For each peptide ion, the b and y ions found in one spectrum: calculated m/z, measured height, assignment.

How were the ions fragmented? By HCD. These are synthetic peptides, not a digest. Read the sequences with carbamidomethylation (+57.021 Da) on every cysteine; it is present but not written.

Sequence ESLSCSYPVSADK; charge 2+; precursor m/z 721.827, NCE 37
147.113	80 (y1)
217.082	160 (b2)
262.140	180 (y2)
330.166	30 (b3)
333.177	120 (y3)
420.209	550 (y4)
519.277	50 (y5)
616.330	1000 (y6)
779.393	180 (y7)
866.425	230 (y8)
1026.456	130 (y9)
1113.488	170 (y10)

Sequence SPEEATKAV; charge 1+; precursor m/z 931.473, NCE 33
185.092	380 (b2)
314.135	460 (b3)
317.218	360 (y3)
418.266	240 (y4)
443.177	820 (b4)
489.303	200 (y5)
514.214	1000 (b5)
615.262	590 (b6)
618.346	120 (y6)
743.357	360 (b7)
814.394	930 (b8)

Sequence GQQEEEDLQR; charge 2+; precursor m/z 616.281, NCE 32
175.119	340 (y1)
186.087	770 (b2)
303.178	310 (y2)
314.146	200 (b3)
416.262	460 (y3)
443.188	70 (b4)
523.741	50 (y8 2+)
531.289	490 (y4)
572.231	30 (b5)
660.331	630 (y5)
789.374	900 (y6)
918.416	1000 (y7)
1046.475	850 (y8)

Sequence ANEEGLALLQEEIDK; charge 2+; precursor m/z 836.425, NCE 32
147.113	100 (y1)
186.087	570 (b2)
262.140	280 (y2)
315.130	390 (b3)
375.224	190 (y3)
444.173	80 (b4)
501.194	60 (b5)
504.266	240 (y4)
614.278	100 (b6)
633.309	300 (y5)
685.315	70 (b7)
761.368	410 (y6)
798.399	50 (b8)
874.452	730 (y7)
911.483	20 (b9)
987.536	700 (y8)
1058.573	1000 (y9)
1171.657	180 (y10)
1228.678	590 (y11)
1357.721	230 (y12)
1486.764	70 (y13)